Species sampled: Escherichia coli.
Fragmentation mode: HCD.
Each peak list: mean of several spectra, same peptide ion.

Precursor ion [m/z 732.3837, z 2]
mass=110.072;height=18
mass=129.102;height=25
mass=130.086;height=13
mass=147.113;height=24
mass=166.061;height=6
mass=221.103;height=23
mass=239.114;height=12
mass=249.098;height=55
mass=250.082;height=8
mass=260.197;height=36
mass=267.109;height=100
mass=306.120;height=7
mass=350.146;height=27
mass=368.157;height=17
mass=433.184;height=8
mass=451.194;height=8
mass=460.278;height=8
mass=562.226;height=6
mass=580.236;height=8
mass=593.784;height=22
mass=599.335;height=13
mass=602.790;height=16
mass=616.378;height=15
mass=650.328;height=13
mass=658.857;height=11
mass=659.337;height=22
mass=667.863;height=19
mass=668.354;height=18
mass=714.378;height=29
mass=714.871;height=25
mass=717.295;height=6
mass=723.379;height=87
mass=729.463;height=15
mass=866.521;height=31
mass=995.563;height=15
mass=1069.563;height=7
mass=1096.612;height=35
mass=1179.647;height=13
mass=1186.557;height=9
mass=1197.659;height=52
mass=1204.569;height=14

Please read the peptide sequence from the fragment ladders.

Precursor record: m/z 732.3837 | charge 2+ | neutral mass 1462.753 Da.

y ladder as read from the C-terminus, with water plus a proton (19.018) as the base:
y1 147.113: +128.095 = K
y2 260.197: +113.084 = L/I
y4 460.278: +200.081 = a mass that would fit A + E, or C + P
y5 616.378: +156.100 = R
y6 729.463: +113.085 = L/I
y7 866.521: +137.058 = H
y8 995.563: +129.042 = E
y9 1096.612: +101.049 = T
y10 1197.659: +101.047 = T
MH+ minus the last y ion: 266.10 = a mass that would fit E + H

b ladder (N-terminus first), start = proton (1.007):
b2 267.109: +266.102 = a mass that would fit E + H
b3 368.157: +101.048 = T
b? 1204.569: +836.412 = a gap that this step does not resolve
Difference between MH+ less water and the last b ion: 241.18 = a mass that would fit K + L/I

That gives (266.102 Da)TTEHLR(200.081 Da)LK; these steps do not settle the rest. I and L are not distinguished.

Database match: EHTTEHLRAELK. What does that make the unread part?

- EH: calculated 266.102, observed 266.102
- AE: calculated 200.080, observed 200.081
Total: 1462.753 Da calculated, 1462.753 Da from the precursor.

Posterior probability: 99%
Marked peaks: 147.11 -> y1 | 260.20 -> y2 | 460.28 -> y4 | 616.38 -> y5 | 729.46 -> y6 | 866.52 -> y7 | 995.56 -> y8 | 1096.61 -> y9 | 1197.66 -> y10 | 599.34 -> y10++ | 667.86 -> y11++ | 267.11 -> b2 | 368.16 -> b3 | 1204.57 -> b10 | 602.79 -> b10++ | 659.34 -> b11++ | 129.10 -> y1-H2O | 130.09 -> y1-NH3 | 1179.65 -> y10-H2O | 658.86 -> y11-H2O++ | 249.10 -> b2-H2O | 350.15 -> b3-H2O | 451.19 -> b4-H2O | 580.24 -> b5-H2O | 717.30 -> b6-H2O | 1186.56 -> b10-H2O | 593.78 -> b10-H2O++ | 650.33 -> b11-H2O++ | 239.11 -> a2 | 723.38 -> prec-H2O++ | 110.07 -> Imm-H | 668.35 -> y11++ 13C